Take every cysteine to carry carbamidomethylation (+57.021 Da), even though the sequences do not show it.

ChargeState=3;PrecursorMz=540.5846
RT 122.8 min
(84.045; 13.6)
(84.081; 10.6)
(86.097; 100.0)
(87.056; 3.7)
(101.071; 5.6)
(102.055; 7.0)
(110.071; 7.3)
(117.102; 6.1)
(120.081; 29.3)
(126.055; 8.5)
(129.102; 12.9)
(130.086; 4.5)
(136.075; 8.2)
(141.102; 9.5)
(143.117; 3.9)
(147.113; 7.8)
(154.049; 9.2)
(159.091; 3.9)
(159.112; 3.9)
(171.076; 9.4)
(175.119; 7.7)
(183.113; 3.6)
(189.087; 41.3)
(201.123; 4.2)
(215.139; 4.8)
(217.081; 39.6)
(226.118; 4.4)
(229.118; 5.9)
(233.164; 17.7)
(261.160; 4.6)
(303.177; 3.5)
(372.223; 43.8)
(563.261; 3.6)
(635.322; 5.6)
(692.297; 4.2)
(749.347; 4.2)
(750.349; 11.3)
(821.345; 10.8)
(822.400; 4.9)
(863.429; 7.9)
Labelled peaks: imm L/I (86.097); imm F (120.081); imm Q-NH3 (84.045); y1 (175.119); imm H (110.071); imm Q (101.071); imm W (159.091)
Assignment: LWSDHGVQQCFSR, probability 60%; alternatively none of these, probability 40%

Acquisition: Sample from Trichoplax sp. H2. Experimental condition: material: whole animals. Protease: trypsin. MS/MS on Q Exactive, fragmentation by HCD.